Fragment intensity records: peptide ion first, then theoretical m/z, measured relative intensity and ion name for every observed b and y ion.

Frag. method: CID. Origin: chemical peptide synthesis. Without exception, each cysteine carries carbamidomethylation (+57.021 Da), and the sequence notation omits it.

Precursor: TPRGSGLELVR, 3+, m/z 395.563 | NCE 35
175.119	27	y(1)
178.108	1	b(3)²⁺
194.139	5	y(3)²⁺
199.108	2	b(2)
206.619	1	b(4)²⁺
250.135	1	b(5)²⁺
258.661	7	y(4)²⁺
274.187	33	y(2)
278.646	1	b(6)²⁺
315.203	8	y(5)²⁺
335.188	54	b(7)²⁺
355.209	2	b(3)
387.229	100	y(7)²⁺
387.271	100	y(3)
399.709	1	b(8)²⁺
412.230	1	b(4)
456.251	25	b(9)²⁺
493.791	3	y(9)²⁺
499.262	9	b(5)
505.785	5	b(10)²⁺
516.314	94	y(4)
542.317	14	y(10)²⁺
556.284	17	b(6)
629.398	1	y(5)
669.368	28	b(7)
686.420	1	y(6)
773.452	1	y(7)
798.410	9	b(8)
911.495	1	b(9)

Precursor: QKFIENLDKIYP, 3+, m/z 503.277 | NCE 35
257.161	1	b(2)
259.160	4	b(4)²⁺
279.134	7	y(2)
374.716	2	y(6)²⁺
380.703	13	b(6)²⁺
392.218	1	y(3)
404.229	4	b(3)
431.737	6	y(7)²⁺
437.245	25	b(7)²⁺
494.759	54	b(8)²⁺
496.258	1	y(8)²⁺
520.313	4	y(4)
558.806	1	b(9)²⁺
615.348	15	b(10)²⁺
635.340	18	y(5)
646.356	2	b(5)
696.880	100	b(11)²⁺
748.424	6	y(6)
760.399	5	b(6)
862.467	1	y(7)
873.483	3	b(7)
991.509	1	y(8)
1116.605	1	b(9)

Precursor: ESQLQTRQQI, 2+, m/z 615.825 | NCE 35
217.082	1	b(2)
260.160	10	y(2)
323.188	1	y(5)²⁺
345.140	10	b(3)
387.217	1	y(6)²⁺
388.219	13	y(3)
422.220	4	b(7)²⁺
443.759	2	y(7)²⁺
458.225	13	b(4)
486.249	8	b(8)²⁺
507.788	16	y(8)²⁺
544.320	48	y(4)
550.278	91	b(9)²⁺
586.283	19	b(5)
645.368	100	y(5)
687.331	8	b(6)
773.426	60	y(6)
843.432	33	b(7)
886.510	23	y(7)
971.490	25	b(8)
1014.569	1	y(8)
1099.549	1	b(9)
1101.601	1	y(9)

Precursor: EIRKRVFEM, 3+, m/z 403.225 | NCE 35
150.058	19	y(1)
200.121	1	b(3)²⁺
243.134	1	b(2)
264.169	1	b(4)²⁺
279.101	3	y(2)
342.219	8	b(5)²⁺
391.753	45	b(6)²⁺
399.235	1	b(3)
405.221	1	y(6)²⁺
426.169	1	y(3)
465.288	25	b(7)²⁺
483.271	1	y(7)²⁺
525.238	1	y(4)
527.330	1	b(4)
529.809	100	b(8)²⁺
539.813	12	y(8)²⁺
681.339	1	y(5)
683.431	1	b(5)
782.500	1	b(6)

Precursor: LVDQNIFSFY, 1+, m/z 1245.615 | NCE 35
416.182	1	y(3)
456.245	1	b(4)
563.250	3	y(4)
570.288	12	b(5)
676.334	1	y(5)
683.372	34	b(6)
790.377	2	y(6)
830.441	31	b(7)
917.473	25	b(8)
918.436	6	y(7)
1033.463	4	y(8)
1064.541	100	b(9)

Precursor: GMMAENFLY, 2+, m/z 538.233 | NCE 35
182.081	53	y(1)
189.069	1	b(2)
295.165	15	y(2)
320.110	1	b(3)
391.147	20	b(4)
442.234	7	y(3)
520.189	100	b(5)
634.232	3	b(6)
685.319	2	y(5)
756.356	1	y(6)
781.301	14	b(7)
887.397	1	y(7)
894.385	95	b(8)

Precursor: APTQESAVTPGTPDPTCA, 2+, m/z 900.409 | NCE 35
270.145	1	b(3)
351.133	1	y(3)
398.203	1	b(4)
448.186	3	y(4)
527.246	1	b(5)
563.213	1	y(5)
614.278	3	b(6)
660.266	15	y(6)
685.315	5	b(7)
761.313	4	y(7)
784.384	82	b(8)
818.335	3	y(8)
885.431	73	b(9)
915.388	94	y(9)
982.484	3	b(10)
1016.435	100	y(10)
1039.505	2	b(11)
1115.504	3	y(11)
1140.553	12	b(12)
1186.541	2	y(12)
1237.606	2	b(13)
1273.573	1	y(13)
1352.633	3	b(14)
1402.615	1	y(14)
1449.686	1	b(15)
1530.674	1	y(15)
1550.733	1	b(16)
1710.764	1	b(17)

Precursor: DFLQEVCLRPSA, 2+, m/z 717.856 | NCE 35
263.103	1	b(2)
274.140	35	y(3)
376.187	5	b(3)
430.241	28	y(4)
466.237	1	y(8)²⁺
504.245	2	b(4)
530.266	3	y(9)²⁺
543.325	9	y(5)
581.290	13	b(9)²⁺
586.808	9	y(10)²⁺
629.816	2	b(10)²⁺
633.288	8	b(5)
660.342	2	y(11)²⁺
673.332	11	b(11)²⁺
703.356	21	y(6)
732.356	8	b(6)
802.424	10	y(7)
892.387	5	b(7)
931.467	9	y(8)
1005.471	24	b(8)
1059.525	5	y(9)
1161.572	100	b(9)
1172.609	1	y(10)
1319.678	1	y(11)

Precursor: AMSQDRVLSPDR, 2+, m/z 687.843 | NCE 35
203.085	1	b(2)
290.117	3	b(3)
290.146	3	y(2)
343.695	2	y(6)²⁺
345.155	1	b(6)²⁺
387.199	15	y(3)
418.175	4	b(4)
421.746	79	y(7)²⁺
451.232	2	b(8)²⁺
474.231	29	y(4)
479.259	5	y(8)²⁺
494.748	1	b(9)²⁺
533.202	5	b(5)
543.274	4	b(10)²⁺
543.289	4	y(9)²⁺
586.805	8	y(10)²⁺
587.315	33	y(5)
652.325	13	y(11)²⁺
689.304	1	b(6)
788.372	6	b(7)
842.484	4	y(7)
901.456	27	b(8)
957.511	3	y(8)
988.488	27	b(9)
1085.541	1	b(10)
1085.570	1	y(9)
1172.602	2	y(10)
1200.568	100	b(11)